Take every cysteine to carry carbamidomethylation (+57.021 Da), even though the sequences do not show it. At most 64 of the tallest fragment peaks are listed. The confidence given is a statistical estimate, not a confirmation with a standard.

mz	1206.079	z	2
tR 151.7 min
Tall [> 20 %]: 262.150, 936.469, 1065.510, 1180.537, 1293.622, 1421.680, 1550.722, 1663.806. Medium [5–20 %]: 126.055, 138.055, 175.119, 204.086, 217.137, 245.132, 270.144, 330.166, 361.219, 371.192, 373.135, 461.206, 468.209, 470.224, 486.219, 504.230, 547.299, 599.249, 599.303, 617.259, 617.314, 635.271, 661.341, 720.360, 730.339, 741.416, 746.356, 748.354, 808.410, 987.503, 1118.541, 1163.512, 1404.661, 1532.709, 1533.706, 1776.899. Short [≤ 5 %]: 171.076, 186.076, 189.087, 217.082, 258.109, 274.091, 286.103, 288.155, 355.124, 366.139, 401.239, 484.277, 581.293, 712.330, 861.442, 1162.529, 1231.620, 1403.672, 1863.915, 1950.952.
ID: MLN[+0.9840]TSSLLEQLN[+0.9840]EQFNWVSR [high]
Modified residues: deamidation on N3 and deamidation on N12 | Formula: C105H163N27O36S | Theoretical neutral mass: 2410.1475 Da | Backbone bonds with an ion: 17 of 19 | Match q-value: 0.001 | Protein: Clusterin (CLU, P10909) | Protein positions: 352-371
What each peak is:
y9	1180.54
y8	1065.51
y10	1293.62
y12	1550.72
y11	1421.68
y7	936.47
y2	262.15
y13	1663.81
y3	361.22
y5	661.34
a2	217.14
y6	808.41
y4	547.30
int. EQLN[+0.9840]	486.22
y11-NH3	1404.66
y1	175.12
b7	748.35
b2	245.13
b6-H2O	617.26
y9-NH3	1163.51
b7-H2O	730.34
int. LEQ	371.19
y12-NH3	1533.71
b4	461.21
y12-H2O	1532.71
int. SSL-H2O	270.14
y14	1776.90
int. N[+0.9840]EQ	373.14
a7	720.36
b10	1118.54
int. LN[+0.9840]T	330.17
b6	635.27
int. TS	189.09
int. LLEQ	484.28
int. N[+0.9840]EQ-H2O	355.12
b8	861.44
int. TS-H2O	171.08
int. SSL	288.16
int. EQ	258.11
y15	1863.92
int. N[+0.9840]T	217.08
y11-H2O	1403.67
y16	1950.95
y9-H2O	1162.53
int. SSLL	401.24
b11	1231.62

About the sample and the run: The sample originates from Homo sapiens. Sample details: material: intervertebral disc; extract: 4M guanidine hydrochloride extract, tryptic peptides; fraction: high pH reversed-phase fraction 2. The protease used was trypsin. Fragment spectra were generated by HCD and measured on Orbitrap Fusion Lumos.